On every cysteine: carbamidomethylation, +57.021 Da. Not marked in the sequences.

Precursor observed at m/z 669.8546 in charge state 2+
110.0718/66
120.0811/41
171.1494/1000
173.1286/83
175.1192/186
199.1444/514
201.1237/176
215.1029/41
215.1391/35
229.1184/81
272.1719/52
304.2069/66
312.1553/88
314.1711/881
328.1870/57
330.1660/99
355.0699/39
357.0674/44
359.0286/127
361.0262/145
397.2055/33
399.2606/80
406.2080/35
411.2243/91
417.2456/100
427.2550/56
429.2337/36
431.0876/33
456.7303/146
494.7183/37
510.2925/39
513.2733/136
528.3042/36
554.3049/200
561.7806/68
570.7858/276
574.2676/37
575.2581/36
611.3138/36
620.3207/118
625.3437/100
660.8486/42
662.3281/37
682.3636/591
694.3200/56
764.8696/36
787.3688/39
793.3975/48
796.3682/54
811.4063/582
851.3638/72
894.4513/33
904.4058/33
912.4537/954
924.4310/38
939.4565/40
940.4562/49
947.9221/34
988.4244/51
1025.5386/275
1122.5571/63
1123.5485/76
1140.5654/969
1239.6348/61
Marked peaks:
immonium H 110.0718
a2 171.1494
y1 175.1192
b2 199.1444
DL-CO internal 201.1237
VD internal 215.1029
LT internal 215.1391
DL internal 229.1184
DLT-H2O internal 312.1553
b3 314.1711
VDL internal 328.1870
DLT internal 330.1660
y7-H2O++ 397.2055
a4 399.2606
y7++ 406.2080
y3 417.2456
b4 427.2550
VDLT internal 429.2337
y8++ 456.7303
b5-H2O 510.2925
y9++ 513.2733
b5 528.3042
y4 554.3049
y10-H2O++ 561.7806
y10++ 570.7858
y11-H2O++ 611.3138
y11++ 620.3207
y5 625.3437
precursor-H2O++ 660.8486
y6 682.3636
y7-H2O 793.3975
y7 811.4063
y8-H2O 894.4513
y8 912.4537
y9 1025.5386
y10-H2O 1122.5571
y10-NH3 1123.5485
y10 1140.5654
y11 1239.6348
Suggested sequence: VVDLTEGAHIER
Assignment confidence: 0.99
Modifications: none
Formula: C57H95N17O20
Precursor mass error: +0.5 ppm
Backbone bonds with an ion: 10 of 11
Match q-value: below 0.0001
Protein: Acetolactate synthase small subunit (ilvH, Q0KCU3)
Measured neutral mass: 1337.695 Da
Order not fixed by the main ion series: I10-E11

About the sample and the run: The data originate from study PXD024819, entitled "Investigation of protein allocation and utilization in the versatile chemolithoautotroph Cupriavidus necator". Source organism: Cupriavidus necator H16. Conditions of this sample: strain: H16 (DSM 428); genome: GCA_000009285.2; material: whole cells; setting: chemostat steady state; medium: minimal medium, ammonium limitation (fructose carbon source); dilution rate: 0.20 per hour. Proteolysis was carried out with trypsin. Spectra were acquired by HCD fragmentation; the instrument was Q Exactive HF.